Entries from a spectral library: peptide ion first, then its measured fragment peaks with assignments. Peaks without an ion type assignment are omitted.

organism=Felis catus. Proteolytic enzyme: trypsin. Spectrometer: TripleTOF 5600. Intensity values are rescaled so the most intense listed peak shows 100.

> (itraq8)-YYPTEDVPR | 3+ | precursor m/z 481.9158
136.076 100 imm Y
171.114 6 int PT-CO
175.118 24 y1
181.098 3 int PT-H2O
199.109 5 int PT
245.078 3 int ED
255.145 25 y2-NH3
272.172 16 y2
305.211 13 intact tag
371.238 26 y3
440.279 19 a1
443.177 4 int PTED
468.254 13 y4-H2O
468.272 52 b1
486.267 12 y4
597.302 2 y5-H2O
603.346 10 a2
615.311 13 y5
631.347 11 b2
716.350 18 y6
795.395 8 y7-H2O
813.412 18 y7
How sure: secure

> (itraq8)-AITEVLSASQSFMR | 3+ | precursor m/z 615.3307
102.055 8 imm E
158.091 8 y1-NH3
175.118 35 y1
201.123 14 int LS
216.098 14 int SQ
289.135 11 y2-NH3
305.209 22 intact tag
376.245 100 b1
453.228 10 y3
461.334 8 a2
489.325 54 b2
540.268 8 y4
572.364 42 b3-H2O
590.371 21 b3
668.310 9 y5
701.410 10 b4-H2O
719.423 84 b4
755.359 22 y6
790.492 9 a5
818.490 27 b5
826.397 20 y7
913.408 37 y8
1026.497 17 y9
How sure: secure